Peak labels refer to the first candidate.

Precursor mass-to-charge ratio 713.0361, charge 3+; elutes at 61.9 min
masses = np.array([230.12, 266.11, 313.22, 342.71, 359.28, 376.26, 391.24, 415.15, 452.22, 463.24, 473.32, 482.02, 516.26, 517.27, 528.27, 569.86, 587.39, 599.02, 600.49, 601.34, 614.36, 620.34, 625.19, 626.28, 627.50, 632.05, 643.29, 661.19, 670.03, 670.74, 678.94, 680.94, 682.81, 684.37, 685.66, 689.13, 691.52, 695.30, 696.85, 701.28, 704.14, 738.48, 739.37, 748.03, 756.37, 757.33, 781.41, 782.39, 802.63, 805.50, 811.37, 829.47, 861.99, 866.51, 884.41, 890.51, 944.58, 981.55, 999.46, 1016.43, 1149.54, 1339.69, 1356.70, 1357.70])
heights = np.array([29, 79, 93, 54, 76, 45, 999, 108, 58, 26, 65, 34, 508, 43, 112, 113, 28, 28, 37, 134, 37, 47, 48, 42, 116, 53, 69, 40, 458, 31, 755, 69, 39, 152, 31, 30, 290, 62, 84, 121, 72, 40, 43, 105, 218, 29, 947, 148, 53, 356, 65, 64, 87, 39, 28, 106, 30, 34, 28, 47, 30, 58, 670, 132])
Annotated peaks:
  342.71 y(6)^2
  391.24 y(7)^2
  415.15 b(4)
  516.26 y(4)
  517.27 y(4)+i
  528.27 b(5)
  569.86 y(8)^2
  587.39 y(5)
  625.19 b(6)-H2O
  627.50 y(9)^2
  643.29 b(6)
  670.03 y(16)^3 or b(10)-H2O^2
  678.94 b(10)^2
  684.37 y(6)
  691.52 y(10)^2
  748.03 y(11)^2
  756.37 b(7)
  757.33 b(7)+i
  781.41 y(7)
  782.39 y(7)+i
  805.50 y(12)^2
  811.37 b(13)^2
  861.99 y(13)^2
  866.51 b(8)-H2O
  884.41 b(8)
  890.51 y(14)^2
  999.46 b(9)
  1339.69 b(10)-NH3
  1356.70 b(10)
  1357.70 b(10)+i
Peptide: (ac)-SNNGLDIQDK(tmt)PPAPPM(ox)R, probability 0.99
Mods: acetylation on the N-terminus, a TMT 6/10/11-plex tag on K10 and oxidation on M16; Formula: C88[13C]4H150N25[15N]O30S; Monoisotopic mass: 2136.0836 Da; Error: +1.3 ppm; Intensity explained: 79%; Backbone bonds with an ion: 11 of 16; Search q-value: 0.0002; Protein match: Serine/threonine-protein kinase PAK 1 (PAK1, Q13153); Protein positions: 2-18; Species: Homo sapiens; Observed mass: 2136.086 Da; Stretches of unproven order: S1-N3, P14-R17

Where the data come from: Sample organism: Homo sapiens. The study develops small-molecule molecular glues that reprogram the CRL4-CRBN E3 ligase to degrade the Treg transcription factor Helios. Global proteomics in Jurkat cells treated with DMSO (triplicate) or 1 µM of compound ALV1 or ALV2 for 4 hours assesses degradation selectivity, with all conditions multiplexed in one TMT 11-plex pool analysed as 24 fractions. Sample details: run type: fraction series; strain: Jurkat; material: cells; health: T-cell acute lymphoblastic leukemia cell line; time: 4 hours; tmt channels: vehicle (DMSO) x3, ALV1 1 µM, ALV2 1 µM; fraction: 7. Protein cleavage by trypsin. Peptides were fragmented with CID and the spectra were recorded on Orbitrap Fusion Lumos. Low-resolution MS/MS; allow 0.5 m/z on fragment masses.